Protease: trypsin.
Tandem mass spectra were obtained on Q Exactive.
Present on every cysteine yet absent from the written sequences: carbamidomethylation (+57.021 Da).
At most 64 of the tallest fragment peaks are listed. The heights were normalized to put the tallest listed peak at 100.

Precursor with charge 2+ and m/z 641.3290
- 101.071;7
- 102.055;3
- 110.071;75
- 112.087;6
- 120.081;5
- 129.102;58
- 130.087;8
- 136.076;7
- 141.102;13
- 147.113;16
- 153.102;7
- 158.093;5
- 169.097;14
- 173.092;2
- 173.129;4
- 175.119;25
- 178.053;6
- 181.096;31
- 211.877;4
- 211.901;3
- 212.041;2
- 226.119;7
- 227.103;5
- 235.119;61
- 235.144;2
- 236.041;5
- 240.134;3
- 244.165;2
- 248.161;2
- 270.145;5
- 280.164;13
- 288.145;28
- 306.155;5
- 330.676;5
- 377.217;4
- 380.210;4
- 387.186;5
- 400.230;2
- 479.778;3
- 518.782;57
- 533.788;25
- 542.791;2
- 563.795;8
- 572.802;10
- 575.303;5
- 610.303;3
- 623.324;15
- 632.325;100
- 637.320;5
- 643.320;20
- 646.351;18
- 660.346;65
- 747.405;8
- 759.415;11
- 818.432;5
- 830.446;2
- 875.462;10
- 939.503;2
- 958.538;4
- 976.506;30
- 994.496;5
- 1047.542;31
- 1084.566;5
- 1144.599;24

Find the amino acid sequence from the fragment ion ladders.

Precursor: m/z 641.3290; charge: 2+; neutral mass: 1280.643 Da.

y ions, from the C-terminus, starting at water plus a proton (19.018):
y1 175.119: +156.101 = R
y 646.351: +471.232 = residues left unassigned
y 747.405: +101.054 = T
y 818.432: +71.027 = A
y 875.462: +57.030 = G
y 976.506: +101.044 = T
y 1047.542: +71.036 = A
y 1144.599: +97.057 = P
Last y ion to MH+: 137.05 = H

b ions: N-terminus first, starting mass one proton (1.007):
b2 235.119: +234.112 = a gap (could be A + Y, or F + S, or H + P, in either order)
b3 306.155: +71.036 = A

Sequence with mass gaps: HPATGAT{471.232}R.

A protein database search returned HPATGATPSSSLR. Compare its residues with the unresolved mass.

- PSSSL: calculated 471.233, observed 471.232
Total: 1280.647 Da calculated, 1280.643 Da from the precursor.

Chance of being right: 0.99
Peak annotations: precursor-H2O++ at 632.325 | imm. H at 110.071 | b2+ at 235.119 | y11+ at 1047.542 | y10+ at 976.506 | b3-H2O+ at 288.145 | y1+ at 175.119 | y12+ at 1144.599 | y6+ at 646.351 | PA internal at 169.097 | PA-CO internal at 141.102 | y9+ at 875.462 | y12++ at 572.802 | y7+ at 747.405 | y12-H2O++ at 563.795 | imm. R-NH3 at 112.087 | PAT internal at 270.145 | y1-NH3+ at 158.093 | b3+ at 306.155 | y8+ at 818.432 | AT internal at 173.092